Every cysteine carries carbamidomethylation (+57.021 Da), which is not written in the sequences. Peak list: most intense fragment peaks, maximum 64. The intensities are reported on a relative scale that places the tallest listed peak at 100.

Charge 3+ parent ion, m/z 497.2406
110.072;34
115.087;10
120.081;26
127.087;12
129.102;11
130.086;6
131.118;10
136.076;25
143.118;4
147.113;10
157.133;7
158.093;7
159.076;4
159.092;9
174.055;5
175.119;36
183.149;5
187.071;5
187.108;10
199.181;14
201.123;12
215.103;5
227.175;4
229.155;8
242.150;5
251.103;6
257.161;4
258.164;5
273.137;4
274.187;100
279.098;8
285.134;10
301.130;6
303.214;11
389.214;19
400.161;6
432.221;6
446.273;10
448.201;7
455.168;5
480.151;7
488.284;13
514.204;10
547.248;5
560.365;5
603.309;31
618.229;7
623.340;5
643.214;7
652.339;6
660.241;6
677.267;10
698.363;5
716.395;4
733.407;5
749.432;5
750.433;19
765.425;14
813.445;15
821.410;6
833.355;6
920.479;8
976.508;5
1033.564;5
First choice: NDFHYPLDVDVR (0.99)
Chemical formula: C67H96N18O21
Mass error: +0.2 ppm
Bond coverage: 8 of 11
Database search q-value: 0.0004
Precursor neutral mass: 1488.700 Da
Stretches of unproven order: N1-H4
Peak assignments:
175.119 → y1
274.187 → y2
389.214 → y3
488.284 → y4
603.309 → y5
716.395 → y6
813.445 → y7
976.508 → y8
514.204 → b4
677.267 → b5
158.093 → y1-NH3
257.161 → y2-NH3
660.241 → b5-NH3
187.108 → int DV-CO
215.103 → int DV
273.137 → int HY-CO
285.134 → int FH
301.130 → int HY
400.161 → int DFH
448.201 → int FHY
110.072 → imm H
120.081 → imm F
136.076 → imm Y

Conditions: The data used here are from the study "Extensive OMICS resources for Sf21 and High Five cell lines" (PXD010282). Organisms in this study: Spodoptera frugiperda and Trichoplusia ni. The sample: strain: Sf21; material: cells; extract: tryptic peptides, high pH reversed-phase prefractionated; method: MaxQuant Andromeda peak list, HCD FTMS. Proteins were proteolysed with trypsin. Charge deconvolution was applied to those fragments whose charge was readable.